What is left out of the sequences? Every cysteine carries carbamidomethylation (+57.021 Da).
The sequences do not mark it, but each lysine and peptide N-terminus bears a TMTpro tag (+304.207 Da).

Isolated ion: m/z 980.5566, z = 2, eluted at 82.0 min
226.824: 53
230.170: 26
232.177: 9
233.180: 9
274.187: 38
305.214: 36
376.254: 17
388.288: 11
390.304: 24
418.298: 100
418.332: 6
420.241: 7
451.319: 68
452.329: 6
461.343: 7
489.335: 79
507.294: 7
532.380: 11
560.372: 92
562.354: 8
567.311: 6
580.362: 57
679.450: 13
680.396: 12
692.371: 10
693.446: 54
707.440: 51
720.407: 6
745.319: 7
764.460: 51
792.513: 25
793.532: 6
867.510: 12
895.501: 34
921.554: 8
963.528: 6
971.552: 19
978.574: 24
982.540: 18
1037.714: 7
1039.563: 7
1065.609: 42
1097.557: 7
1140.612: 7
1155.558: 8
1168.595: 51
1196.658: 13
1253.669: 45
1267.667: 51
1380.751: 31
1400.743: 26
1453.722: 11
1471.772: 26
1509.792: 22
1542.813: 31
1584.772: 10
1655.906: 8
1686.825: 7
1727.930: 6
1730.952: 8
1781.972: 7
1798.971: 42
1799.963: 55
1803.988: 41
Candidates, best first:
#1 LAAFGMSGEVIEK [very strong]
Precursor error: -0.5 ppm; Explained intensity: 71%; Cleavages seen: 12 of 12; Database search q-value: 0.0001; Protein: Nitrogen fixation specific regulatory protein NifA (nifA, Q6MRD2); Taxon: Bdellovibrio bacteriovorus; Measured neutral mass: 1959.099 Da
Ions assigned: 451.319 = y1; 580.362 = y2; 693.446 = y3; 792.513 = y4; 921.554 = y5; 978.574 = y6; 1065.609 = y7; 1196.658 = y8; 1253.669 = y9; 1400.743 = y10; 1471.772 = y11; 1542.813 = y12; 418.298 = b1; 489.335 = b2; 560.372 = b3; 707.440 = b4; 764.460 = b5; 895.501 = b6; 982.540 = b7; 1039.563 = b8; 1168.595 = b9; 1267.667 = b10; 1380.751 = b11; 1509.792 = b12; 562.354 = y2-18; 390.304 = a1; 461.343 = a2; 532.380 = a3; 679.450 = a4; 867.510 = a6; 971.552 = parent-18(2+); 305.214 = cleaved tag

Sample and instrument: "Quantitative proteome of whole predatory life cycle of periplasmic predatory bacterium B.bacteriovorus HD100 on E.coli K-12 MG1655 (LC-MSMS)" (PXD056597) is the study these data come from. Derived from Bdellovibrio bacteriovorus HD100. The sample: strain: HD100 and K-12 MG1655; material: cell pellet; genotype: wild type; medium: Ca/HEPES buffer. The proteins were cleaved with trypsin. The data come from Orbitrap Fusion Lumos.